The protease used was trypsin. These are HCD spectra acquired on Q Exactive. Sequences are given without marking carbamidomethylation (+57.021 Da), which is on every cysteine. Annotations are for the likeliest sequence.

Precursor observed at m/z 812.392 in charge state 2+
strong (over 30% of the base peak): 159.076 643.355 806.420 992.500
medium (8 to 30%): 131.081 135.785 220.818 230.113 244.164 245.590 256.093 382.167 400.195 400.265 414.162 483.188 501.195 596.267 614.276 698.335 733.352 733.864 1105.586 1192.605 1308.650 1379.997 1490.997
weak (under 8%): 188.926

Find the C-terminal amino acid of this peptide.
Lysine, written K.

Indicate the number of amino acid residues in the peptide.
15 residues long.

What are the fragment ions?
y2 +PK = 244.164, y3 +R = 400.265, y6 +GAD = 643.355, y7 +Y = 806.420, y8 +W = 992.500, y9 +I = 1105.586, y10 +S = 1192.605, y13++ +ASD = 733.352, b2 +SA = 159.076, b3 +A = 230.113, b5-H2O = 414.162, b6-H2O = 501.195, b7-H2O = 614.276, a2 = 131.081, internal-GADR = 400.195

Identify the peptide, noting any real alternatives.
SAASDSIWYGADRPK - very high

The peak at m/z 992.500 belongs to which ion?
The ion at m/z 992.500 is y8, corresponding to the last 8 residues (WYGADRPK), charge 1+.

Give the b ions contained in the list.
b2 and b3.